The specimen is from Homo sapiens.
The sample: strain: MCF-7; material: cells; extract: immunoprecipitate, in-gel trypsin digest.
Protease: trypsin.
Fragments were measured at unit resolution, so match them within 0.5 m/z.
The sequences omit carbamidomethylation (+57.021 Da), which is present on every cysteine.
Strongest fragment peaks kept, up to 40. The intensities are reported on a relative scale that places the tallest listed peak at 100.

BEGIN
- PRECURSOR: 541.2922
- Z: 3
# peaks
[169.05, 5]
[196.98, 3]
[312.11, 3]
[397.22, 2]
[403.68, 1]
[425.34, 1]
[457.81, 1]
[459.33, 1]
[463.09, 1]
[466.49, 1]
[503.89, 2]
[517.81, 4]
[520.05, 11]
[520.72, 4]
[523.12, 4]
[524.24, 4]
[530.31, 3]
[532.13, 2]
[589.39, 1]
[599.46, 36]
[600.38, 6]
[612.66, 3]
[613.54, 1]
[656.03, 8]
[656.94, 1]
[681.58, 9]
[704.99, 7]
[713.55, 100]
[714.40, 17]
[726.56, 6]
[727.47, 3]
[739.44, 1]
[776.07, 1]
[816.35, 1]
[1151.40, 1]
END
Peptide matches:
* (+26.02)-AVDIPHM(+15.99)DIEALKK, 0.30
Neutral mass: 1620.855 Da
Ion assignments: 713.55 [y12^2], 599.46 [y10^2], 656.03 [y11^2], 169.05 [a2], 517.81 [b9^2], 312.11 [b3], 196.98 [b2]